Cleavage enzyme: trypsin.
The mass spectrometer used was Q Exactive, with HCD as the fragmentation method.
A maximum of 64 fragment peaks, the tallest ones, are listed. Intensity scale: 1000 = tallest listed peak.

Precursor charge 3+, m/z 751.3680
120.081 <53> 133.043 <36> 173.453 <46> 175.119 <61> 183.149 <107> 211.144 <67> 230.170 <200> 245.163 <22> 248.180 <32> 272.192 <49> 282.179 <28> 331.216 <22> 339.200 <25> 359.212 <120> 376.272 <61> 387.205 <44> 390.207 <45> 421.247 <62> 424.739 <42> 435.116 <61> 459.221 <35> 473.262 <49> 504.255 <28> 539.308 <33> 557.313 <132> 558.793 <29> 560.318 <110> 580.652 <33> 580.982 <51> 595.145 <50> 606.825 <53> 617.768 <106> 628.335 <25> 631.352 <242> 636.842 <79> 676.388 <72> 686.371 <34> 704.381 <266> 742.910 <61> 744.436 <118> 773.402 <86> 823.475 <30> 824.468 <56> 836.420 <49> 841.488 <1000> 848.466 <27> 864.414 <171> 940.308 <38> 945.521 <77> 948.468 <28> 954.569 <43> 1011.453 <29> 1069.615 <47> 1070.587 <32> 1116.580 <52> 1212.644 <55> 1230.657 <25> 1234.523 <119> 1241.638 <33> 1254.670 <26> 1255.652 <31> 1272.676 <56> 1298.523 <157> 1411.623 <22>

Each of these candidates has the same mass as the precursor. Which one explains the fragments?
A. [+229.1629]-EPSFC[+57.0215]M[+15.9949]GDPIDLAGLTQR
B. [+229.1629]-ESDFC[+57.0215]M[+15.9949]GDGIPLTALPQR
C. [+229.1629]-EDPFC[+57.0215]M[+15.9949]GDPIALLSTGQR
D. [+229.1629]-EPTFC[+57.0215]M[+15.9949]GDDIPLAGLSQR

Final answer: D, [+229.1629]-EPTFC[+57.0215]M[+15.9949]GDDIPLAGLSQR. How many b and y ions match? 4 for A, 2 for B, 2 for C and 17 for D.

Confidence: 99%
Peak labels: 120.081 imm. F, 133.043 imm. C(cam), 175.119 y1, 183.149 internal-IP-CO, 211.144 internal-IP, 230.170 tag ion, 282.179 internal-PLA, 331.216 a1, 359.212 b1, 390.207 y3, 421.247 y8++, 435.116 internal-M[+15.9949]GDD, 539.308 b3-H2O, 557.313 b3, 560.318 y5, 631.352 y6, 676.388 a4, 686.371 b4-H2O, 704.381 b4, 744.436 y7, 823.475 y8-H2O, 824.468 y8-NH3, 836.420 a5, 841.488 y8, 864.414 b5, 954.569 y9, 1011.453 b6, 1069.615 y10, 1234.523 b9-CH4SO, 1241.638 y12, 1298.523 b9, 1411.623 b10